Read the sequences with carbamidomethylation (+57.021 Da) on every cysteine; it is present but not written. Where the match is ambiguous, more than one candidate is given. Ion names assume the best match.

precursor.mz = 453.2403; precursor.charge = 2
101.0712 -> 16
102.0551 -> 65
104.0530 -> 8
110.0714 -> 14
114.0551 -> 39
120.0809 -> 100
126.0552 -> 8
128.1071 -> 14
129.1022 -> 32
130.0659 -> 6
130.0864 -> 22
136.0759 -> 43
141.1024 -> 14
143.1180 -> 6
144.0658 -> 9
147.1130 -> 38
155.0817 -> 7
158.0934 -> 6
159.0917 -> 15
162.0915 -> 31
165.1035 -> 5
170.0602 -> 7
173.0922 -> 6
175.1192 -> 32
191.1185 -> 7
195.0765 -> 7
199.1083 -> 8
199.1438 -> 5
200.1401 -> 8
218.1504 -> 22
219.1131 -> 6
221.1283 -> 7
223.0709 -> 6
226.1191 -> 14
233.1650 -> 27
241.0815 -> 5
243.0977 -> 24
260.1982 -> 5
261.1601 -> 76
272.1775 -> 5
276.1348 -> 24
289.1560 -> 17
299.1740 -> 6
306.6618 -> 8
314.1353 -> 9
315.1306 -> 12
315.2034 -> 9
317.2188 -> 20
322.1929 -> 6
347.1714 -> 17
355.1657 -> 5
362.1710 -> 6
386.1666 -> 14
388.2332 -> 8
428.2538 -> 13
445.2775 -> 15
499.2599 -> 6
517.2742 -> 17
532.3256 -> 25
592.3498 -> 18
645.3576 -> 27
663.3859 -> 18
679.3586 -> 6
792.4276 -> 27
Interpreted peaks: 147.1130 -> y1 +K | 218.1504 -> y2 +A | 317.2188 -> y3 +V | 445.2775 -> y4 +Q | 592.3498 -> y5 +F | 663.3859 -> y6 +A | 792.4276 -> y7 +E | 114.0551 -> b1 +[Acetyl]-A | 243.0977 -> b2 +E | 314.1353 -> b3 +A | 129.1022 -> y1-18 | 130.0864 -> y1-17 | 200.1401 -> y2-18 | 428.2538 -> y4-17 | 299.1740 -> internal QVA | 347.1714 -> internal AFQ | 101.0712 -> imm. Q | 102.0551 -> imm. E | 120.0809 -> imm. F
Assignment: [Acetyl]-AEAFQVAK (firm)
Chemical formula: C41H64N10O13 | Monoisotopic mass: 904.4654 Da | Mass error: +0.7 ppm | Matched intensity: 46% | Backbone bonds with an ion: 7 of 7 | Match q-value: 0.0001 | Neutral mass: 904.466 Da

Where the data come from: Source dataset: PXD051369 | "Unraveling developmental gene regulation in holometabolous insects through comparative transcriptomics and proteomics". Derived from Bombyx mori. The sample: material: whole animal; time: egg, freshly laid (white); stage: egg. Cleaved with trypsin. Run on Orbitrap Exploris 480, fragmented with HCD.